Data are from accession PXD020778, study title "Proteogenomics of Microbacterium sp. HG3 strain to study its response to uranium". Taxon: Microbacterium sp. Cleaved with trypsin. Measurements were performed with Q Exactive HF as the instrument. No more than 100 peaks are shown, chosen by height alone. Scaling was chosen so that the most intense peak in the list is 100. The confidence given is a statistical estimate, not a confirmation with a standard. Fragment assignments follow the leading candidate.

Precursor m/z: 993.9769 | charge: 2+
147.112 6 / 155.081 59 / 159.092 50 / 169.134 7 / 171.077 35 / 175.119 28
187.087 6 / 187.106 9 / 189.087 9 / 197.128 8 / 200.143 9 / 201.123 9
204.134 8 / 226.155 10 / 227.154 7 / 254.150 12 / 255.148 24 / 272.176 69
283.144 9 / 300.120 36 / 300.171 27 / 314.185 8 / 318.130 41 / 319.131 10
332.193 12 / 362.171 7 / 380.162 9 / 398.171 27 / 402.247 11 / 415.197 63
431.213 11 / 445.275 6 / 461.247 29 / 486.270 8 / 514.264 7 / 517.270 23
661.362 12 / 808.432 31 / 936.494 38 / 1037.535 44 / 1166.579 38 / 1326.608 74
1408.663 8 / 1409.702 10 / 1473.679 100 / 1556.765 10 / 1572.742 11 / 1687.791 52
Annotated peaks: y1 = 175.119 | y4 = 461.247 | y6 = 661.362 | y7 = 808.432 | y9 = 936.494 | y10 = 1037.535 | y11 = 1166.579 | y13 = 1473.679 | y14 = 1572.742 | y15 = 1687.791 | b2 = 300.171 | b3 = 415.197 | b4 = 514.264 | a2 = 272.176 | a4 = 486.270 | internal TV = 201.123 | internal DVF = 362.171 | immonium W = 159.092
Sequence: WIDVFC(+57.02)ETGAFTVAQSR, probability 99%
Modifications: carbamidomethylation on C6
Formula: C89H131N23O27S
Calculated mass: 1985.9305 Da
Precursor error: +4.4 ppm
Intensity explained: 55%
Backbone bonds with an ion: 10 of 16
Probably co-isolated: STEIFYDADADLSLIQGK (2+, m/z 993.49): y1 = 147.112 | b2 = 189.087 | y2 = 204.134 | b3 = 318.130 | y3 = 332.193 | b4 = 431.213 | y4 = 445.275